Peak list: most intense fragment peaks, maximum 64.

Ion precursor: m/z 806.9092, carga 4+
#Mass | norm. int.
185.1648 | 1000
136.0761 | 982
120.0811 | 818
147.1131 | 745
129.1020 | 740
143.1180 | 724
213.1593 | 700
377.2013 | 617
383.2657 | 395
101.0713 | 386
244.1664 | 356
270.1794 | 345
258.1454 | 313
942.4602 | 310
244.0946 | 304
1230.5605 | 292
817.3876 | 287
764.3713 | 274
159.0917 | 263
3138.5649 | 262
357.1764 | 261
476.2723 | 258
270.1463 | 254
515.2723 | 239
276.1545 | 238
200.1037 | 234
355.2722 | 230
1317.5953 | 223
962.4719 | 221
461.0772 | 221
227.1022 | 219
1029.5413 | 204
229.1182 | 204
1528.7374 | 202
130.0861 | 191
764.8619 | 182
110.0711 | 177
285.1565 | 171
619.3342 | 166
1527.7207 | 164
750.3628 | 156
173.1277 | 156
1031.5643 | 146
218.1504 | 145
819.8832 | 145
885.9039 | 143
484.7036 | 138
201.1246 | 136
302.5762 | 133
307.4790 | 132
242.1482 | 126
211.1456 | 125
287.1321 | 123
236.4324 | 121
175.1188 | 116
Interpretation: VLGISC[+71.0371]ISNAAAGILDQPLSHDEVME[+14.0157]VTEK (possible, 40%)
Precursor neutral mass: 3223.608 Da
Peak assignments:
- y1, 147.1131
- y2, 276.1545
- y3, 377.2013
- y4, 476.2723
- y5, 619.3342
- y6, 750.3628
- y10, 1230.5605
- y11, 1317.5953
- y13, 1527.7207
- y13^2, 764.3713
- y15^2, 885.9039
- y16^2, 942.4602
- b2, 213.1593
- b3, 270.1794
- b4, 383.2657
- b10, 1029.5413
- y1-H2O, 129.1020
- y1-NH3, 130.0861
- y2-H2O, 258.1454
- y14-NH3^2, 819.8832
- a2, 185.1648
- a4, 355.2722
- internal-IS-CO, 173.1277
- internal-AAG, 200.1037
- internal-IS, 201.1246
- internal-PL, 211.1456
- internal-LD, 229.1182
- internal-AGI, 242.1482
- internal-DQ, 244.0946
- internal-LDQ, 357.1764
- imm Q, 101.0713
- imm H, 110.0711

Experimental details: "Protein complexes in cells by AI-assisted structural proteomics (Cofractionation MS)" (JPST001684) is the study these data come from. The sample is from Bacillus subtilis subsp. subtilis str. 168. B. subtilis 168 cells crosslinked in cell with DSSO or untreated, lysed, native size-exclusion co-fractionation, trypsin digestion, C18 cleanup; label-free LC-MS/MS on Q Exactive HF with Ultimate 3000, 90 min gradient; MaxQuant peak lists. Conditions of this sample: strain: 168. Enzyme: trypsin.